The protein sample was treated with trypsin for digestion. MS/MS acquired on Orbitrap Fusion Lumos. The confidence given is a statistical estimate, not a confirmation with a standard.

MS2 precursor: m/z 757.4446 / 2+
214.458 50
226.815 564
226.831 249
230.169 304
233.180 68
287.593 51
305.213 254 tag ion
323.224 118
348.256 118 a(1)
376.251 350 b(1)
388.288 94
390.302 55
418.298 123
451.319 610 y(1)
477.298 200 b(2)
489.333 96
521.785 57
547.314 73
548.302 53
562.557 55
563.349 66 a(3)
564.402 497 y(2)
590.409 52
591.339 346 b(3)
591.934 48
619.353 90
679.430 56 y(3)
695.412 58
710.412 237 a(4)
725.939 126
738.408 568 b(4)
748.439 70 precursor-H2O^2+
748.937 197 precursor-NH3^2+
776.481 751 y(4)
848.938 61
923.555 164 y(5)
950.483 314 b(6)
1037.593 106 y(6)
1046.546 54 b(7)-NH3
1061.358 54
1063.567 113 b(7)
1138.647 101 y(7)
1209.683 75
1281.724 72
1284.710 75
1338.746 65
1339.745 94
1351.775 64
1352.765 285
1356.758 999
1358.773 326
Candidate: [TMTpro]-ATNFPDLK[TMTpro] (confidence 0.99)
Modified residues: a TMTpro tag on the N-terminus and a TMTpro tag on K8; Molecular formula: C57[13C]14H114N12[15N]4O19; Calculated monoisotopic mass: 1512.8797 Da; Intensity explained: 53%; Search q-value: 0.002; Source protein: Secreted protein (Bd3835, Q6MGT6); Taxon: Bdellovibrio bacteriovorus; Precursor neutral mass: 1512.875 Da; Specificity: one end was not made by the enzyme